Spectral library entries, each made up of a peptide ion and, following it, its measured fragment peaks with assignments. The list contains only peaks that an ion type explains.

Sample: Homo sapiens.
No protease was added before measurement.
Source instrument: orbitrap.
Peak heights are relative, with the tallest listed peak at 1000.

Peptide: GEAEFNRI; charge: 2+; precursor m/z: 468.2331
(86.097 128) immonium L/I; (120.081 71) immonium F; (132.102 38) y1;
(159.077 562) a2; (173.092 172) int(EA-CO); (183.077 41) int(EA-H2O);
(187.071 737) b2; (201.087 168) int(EA); (258.108 178) b3;
(288.203 42) y2; (402.246 236) y3; (549.314 1000) y4;
(660.347 64) y5-H2O; (678.356 528) y5; (749.394 949) y6
ID confidence: very high

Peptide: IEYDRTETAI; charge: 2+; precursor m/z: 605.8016
(86.097 792) immonium L/I; (132.102 177) y1; (136.076 81) immonium Y;
(173.092 62) int(TA); (203.139 130) y2; (215.139 461) a2;
(243.134 347) b2; (504.735 28) b8^2+; (690.378 64) y6;
(805.405 114) y7; (907.415 171) b7; (950.455 32) y8-H2O;
(968.468 1000) y8; (980.469 30) a8; (990.451 166) b8-H2O;
(1008.464 196) b8; (1051.505 94) a9; (1079.500 317) b9;
(1097.510 294) y9
ID confidence: very high

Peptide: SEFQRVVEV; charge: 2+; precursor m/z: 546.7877
(84.045 159) immonium E-H2O; (118.087 281) y1; (120.081 588) immonium F;
(189.087 656) a2; (217.082 558) b2; (229.118 905) y2-H2O;
(601.365 230) y5; (648.309 502) b5; (729.426 328) y6;
(747.377 503) b6; (818.453 392) a7; (846.446 643) b7;
(876.496 1000) y7; (975.492 407) b8
ID confidence: very high

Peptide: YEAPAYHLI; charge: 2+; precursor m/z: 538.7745
(86.097 770) immonium L/I; (102.055 93) immonium E; (136.076 924) immonium Y;
(251.150 97) int(HL); (265.118 959) a2; (293.113 1000) b2;
(364.150 117) b3; (382.245 195) y3; (469.219 190) int(PAYH);
(545.308 64) y4; (582.303 261) int(PAYHL); (713.397 862) y6;
(784.433 389) y7; (913.475 76) y8
ID confidence: very high

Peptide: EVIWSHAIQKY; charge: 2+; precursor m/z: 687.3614
(136.076 798) immonium Y; (159.092 262) immonium W; (201.123 676) a2;
(229.118 769) b2; (310.176 347) y2; (342.201 144) b3;
(759.413 157) y6; (823.409 177) b7; (846.445 421) y7;
(918.485 149) b8-H2O; (936.493 217) b8; (1032.525 1000) y8;
(1046.540 175) b9-H2O; (1064.554 271) b9; (1145.608 738) y9
ID confidence: very high